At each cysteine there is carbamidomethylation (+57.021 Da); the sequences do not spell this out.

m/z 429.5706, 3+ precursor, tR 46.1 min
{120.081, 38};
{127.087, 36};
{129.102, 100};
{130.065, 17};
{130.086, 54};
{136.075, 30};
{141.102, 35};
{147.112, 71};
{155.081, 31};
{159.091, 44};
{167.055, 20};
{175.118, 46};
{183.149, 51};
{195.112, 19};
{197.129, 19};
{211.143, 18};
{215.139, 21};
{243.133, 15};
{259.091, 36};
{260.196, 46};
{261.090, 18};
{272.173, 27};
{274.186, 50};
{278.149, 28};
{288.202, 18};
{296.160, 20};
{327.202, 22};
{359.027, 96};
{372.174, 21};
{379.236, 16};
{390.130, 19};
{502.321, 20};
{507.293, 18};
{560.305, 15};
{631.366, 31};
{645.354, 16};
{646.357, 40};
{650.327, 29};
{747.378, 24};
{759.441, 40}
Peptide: KTPPTMEEILK
Est. probability: 99%
Calculated monoisotopic mass: 1285.6952 Da
Cleavages seen: 5 of 10
Species: Mus musculus
Stretches of unproven order: K1-P3, P4-M6, E8-I9
Ions assigned:
ion	m/z
y1-H2O	129.102
y1-NH3	130.086
y1	147.112
y2	260.196
b3	327.202
y4	502.321
b5-H2O	507.293
y5	631.366

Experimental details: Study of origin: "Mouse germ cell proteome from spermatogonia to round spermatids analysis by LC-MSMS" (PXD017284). Source species: Mus musculus. The sample: material: male germ cells; fraction: fraction 3. The digestion used trypsin. Which instrument and fragmentation? Q Exactive HF and HCD.